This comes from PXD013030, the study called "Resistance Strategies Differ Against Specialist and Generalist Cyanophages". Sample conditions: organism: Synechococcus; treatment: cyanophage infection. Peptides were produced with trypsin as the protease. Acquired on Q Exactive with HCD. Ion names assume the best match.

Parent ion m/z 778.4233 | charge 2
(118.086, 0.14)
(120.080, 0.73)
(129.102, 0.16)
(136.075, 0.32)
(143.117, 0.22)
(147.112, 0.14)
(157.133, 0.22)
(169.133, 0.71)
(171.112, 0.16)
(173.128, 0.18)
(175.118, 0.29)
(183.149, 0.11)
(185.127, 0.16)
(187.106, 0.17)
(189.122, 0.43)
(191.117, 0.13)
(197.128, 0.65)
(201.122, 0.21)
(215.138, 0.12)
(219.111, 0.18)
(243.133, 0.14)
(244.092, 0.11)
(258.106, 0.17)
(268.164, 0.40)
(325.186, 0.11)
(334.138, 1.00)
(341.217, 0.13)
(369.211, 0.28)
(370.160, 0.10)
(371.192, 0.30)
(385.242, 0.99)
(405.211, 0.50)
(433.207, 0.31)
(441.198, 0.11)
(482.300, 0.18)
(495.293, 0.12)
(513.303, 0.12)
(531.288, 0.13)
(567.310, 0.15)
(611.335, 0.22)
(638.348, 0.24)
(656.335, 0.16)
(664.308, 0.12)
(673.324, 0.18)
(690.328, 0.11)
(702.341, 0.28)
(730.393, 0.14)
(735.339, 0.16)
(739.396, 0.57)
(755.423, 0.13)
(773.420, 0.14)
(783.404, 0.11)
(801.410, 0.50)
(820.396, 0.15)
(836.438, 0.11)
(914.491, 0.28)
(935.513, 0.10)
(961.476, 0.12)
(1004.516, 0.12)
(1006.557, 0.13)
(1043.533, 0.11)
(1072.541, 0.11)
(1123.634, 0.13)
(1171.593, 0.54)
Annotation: 118.09 y1 | 120.08 immonium F | 171.11 y2-H2O | 189.12 y2 | 191.12 a2 | 219.11 b2 | 268.16 int(PVA) | 325.19 int(QPV) | 334.14 b3 | 369.21 int(PTGI) | 371.19 int(IEQ) | 385.24 y4 | 405.21 a4 | 433.21 b4 | 513.30 y5 | 611.34 int(PTGIIE) | 755.42 y7 | 773.42 a8 | 783.40 b8-H2O | 801.41 b8 | 914.49 b9 | 1043.53 b10 | 1123.63 y11 | 1171.59 b11
Possible identities:
- FADVPTGIIEQPVAV (confident, 99%)
Theoretical neutral mass: 1554.8294 Da
Mass error: +1.7 ppm
Matched intensity: 51%
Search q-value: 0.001
Precursor neutral mass: 1554.832 Da
Stretches of unproven order: F1-A2, P5-I8, P12-V13